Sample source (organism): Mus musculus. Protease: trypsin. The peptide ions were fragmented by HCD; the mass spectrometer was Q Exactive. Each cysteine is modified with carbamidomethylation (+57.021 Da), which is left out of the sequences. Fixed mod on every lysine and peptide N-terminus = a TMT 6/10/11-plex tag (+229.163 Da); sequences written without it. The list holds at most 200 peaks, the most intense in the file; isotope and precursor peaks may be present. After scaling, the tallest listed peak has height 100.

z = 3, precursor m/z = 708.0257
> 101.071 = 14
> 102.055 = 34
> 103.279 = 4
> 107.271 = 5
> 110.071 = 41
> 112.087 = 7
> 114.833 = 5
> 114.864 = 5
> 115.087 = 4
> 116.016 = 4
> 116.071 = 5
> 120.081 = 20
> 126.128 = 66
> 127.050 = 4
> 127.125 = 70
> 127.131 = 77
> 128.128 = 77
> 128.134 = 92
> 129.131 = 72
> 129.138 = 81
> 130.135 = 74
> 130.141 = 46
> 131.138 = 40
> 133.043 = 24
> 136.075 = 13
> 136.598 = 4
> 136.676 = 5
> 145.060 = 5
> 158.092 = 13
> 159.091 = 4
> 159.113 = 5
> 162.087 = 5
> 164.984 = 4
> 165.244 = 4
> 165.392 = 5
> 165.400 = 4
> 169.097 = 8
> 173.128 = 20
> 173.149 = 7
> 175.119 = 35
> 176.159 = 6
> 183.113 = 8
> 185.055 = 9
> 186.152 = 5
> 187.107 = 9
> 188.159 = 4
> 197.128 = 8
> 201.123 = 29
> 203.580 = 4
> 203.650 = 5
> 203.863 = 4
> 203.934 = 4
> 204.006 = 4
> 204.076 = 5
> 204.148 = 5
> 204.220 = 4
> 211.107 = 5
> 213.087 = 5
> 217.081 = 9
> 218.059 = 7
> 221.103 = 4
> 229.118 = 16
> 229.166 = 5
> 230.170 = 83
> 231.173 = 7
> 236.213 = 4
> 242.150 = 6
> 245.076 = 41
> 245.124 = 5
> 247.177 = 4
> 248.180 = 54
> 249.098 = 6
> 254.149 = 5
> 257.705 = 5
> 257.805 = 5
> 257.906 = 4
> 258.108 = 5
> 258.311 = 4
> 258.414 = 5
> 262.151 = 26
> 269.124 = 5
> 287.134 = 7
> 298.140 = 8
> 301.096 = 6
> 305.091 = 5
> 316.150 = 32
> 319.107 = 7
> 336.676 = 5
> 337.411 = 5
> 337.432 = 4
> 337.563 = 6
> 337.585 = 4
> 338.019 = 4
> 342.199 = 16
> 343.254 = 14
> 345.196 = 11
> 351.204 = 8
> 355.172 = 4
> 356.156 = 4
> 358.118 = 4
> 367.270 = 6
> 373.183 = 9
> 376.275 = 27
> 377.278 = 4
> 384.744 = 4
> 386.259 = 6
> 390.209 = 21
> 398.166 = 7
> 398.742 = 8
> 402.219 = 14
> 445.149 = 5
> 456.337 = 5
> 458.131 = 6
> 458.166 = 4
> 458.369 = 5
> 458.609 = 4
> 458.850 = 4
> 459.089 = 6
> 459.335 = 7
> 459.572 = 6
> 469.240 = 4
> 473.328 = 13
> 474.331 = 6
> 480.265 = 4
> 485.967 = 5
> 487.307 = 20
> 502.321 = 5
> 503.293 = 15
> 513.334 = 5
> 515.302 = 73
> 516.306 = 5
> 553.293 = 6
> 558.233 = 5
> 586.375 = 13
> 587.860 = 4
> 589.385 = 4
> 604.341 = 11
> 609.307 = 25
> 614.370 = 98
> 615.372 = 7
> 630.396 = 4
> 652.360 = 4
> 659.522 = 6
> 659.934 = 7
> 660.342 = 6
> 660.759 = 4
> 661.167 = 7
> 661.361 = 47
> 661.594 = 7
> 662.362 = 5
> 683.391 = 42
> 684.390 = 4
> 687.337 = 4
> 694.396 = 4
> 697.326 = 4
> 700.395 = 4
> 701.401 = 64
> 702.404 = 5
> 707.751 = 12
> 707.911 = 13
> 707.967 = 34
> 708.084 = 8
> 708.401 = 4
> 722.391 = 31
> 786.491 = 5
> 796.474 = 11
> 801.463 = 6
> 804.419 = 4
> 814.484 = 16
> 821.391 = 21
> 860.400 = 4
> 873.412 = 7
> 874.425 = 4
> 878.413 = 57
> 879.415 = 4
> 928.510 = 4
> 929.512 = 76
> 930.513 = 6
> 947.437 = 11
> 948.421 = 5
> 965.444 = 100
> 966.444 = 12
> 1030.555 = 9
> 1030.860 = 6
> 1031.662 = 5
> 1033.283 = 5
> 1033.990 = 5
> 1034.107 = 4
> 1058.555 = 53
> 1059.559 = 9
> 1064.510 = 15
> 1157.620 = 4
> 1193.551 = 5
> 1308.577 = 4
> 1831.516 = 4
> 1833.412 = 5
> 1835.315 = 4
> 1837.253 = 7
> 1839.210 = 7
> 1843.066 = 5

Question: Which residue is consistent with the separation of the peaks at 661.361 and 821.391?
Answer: The match is cysteine (C) with carbamidomethylation: gap 160.030, residue mass 160.031.

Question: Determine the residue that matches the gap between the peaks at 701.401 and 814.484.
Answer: Delta = 113.083; match: leucine or isoleucine (L/I) (residue mass 113.084).

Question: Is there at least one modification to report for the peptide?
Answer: No modifications to list.

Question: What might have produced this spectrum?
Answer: DGLVSLDEVSGCGTLQSR, probability 0.99

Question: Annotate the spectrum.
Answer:
  965.44 y9
  614.37 b4
  128.13 tag reporter
  230.17 tag ion
  129.14 tag reporter
  127.13 tag reporter
  128.13 tag reporter
  929.51 b7
  130.14 tag reporter
  515.30 b3
  129.13 tag reporter
  127.13 tag reporter
  126.13 tag reporter
  701.40 b5
  878.41 y8
  1058.56 b8
  661.36 y6
  130.14 tag reporter
  683.39 b5-H2O
  245.08 internal DE
  131.14 tag reporter
  175.12 y1
  102.06 imm E
  316.15 internal SLD
  201.12 internal SL
  262.15 y2
  133.04 imm C(cam)
  390.21 y3
  821.39 y7
  173.13 internal SL-CO
  487.31 a3
  814.48 b6
  229.12 internal LD
  1064.51 y10
  503.29 y4
  402.22 b2
  101.07 imm Q
  158.09 y1-NH3
  586.38 a4
  966.44 y9 M+1
  796.47 b6-H2O
  345.20 b1
  604.34 y5
  947.44 y9-H2O
  1030.56 a8
  373.18 y3-NH3
  1059.56 b8 M+1
  187.11 internal VS
  217.08 internal DE-CO
  298.14 internal SLD-H2O
  183.11 internal SL-H2O
  169.10 internal VS-H2O
  218.06 internal GC
  231.17 tag ion M+1
  112.09 imm R-NH3
  319.11 internal CGT
  615.37 b4 M+1
  301.10 internal CGT-H2O
  242.15 internal LQ
  930.51 b7 M+1
  245.12 y2-NH3
  702.40 b5 M+1
  516.31 b3 M+1
  1193.55 y11
  305.09 internal SGC
  159.11 internal VS-CO
  786.49 a6
  145.06 internal SG
  662.36 y6 M+1
  948.42 y9-NH3
  1157.62 b9
  860.40 y8-H2O
  1308.58 y12
  879.42 y8 M+1
  684.39 b5-H2O M+1
  127.05 internal SG-H2O

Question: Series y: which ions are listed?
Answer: y1, y2, y3, y4, y5, y6, y7, y8, y9, y10, y11 and y12.

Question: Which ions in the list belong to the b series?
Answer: b1, b2, b3, b4, b5, b6, b7, b8 and b9.

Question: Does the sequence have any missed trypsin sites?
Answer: Zero.

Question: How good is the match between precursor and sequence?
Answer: m/z (calc) = 708.0264; error = -1.0 ppm.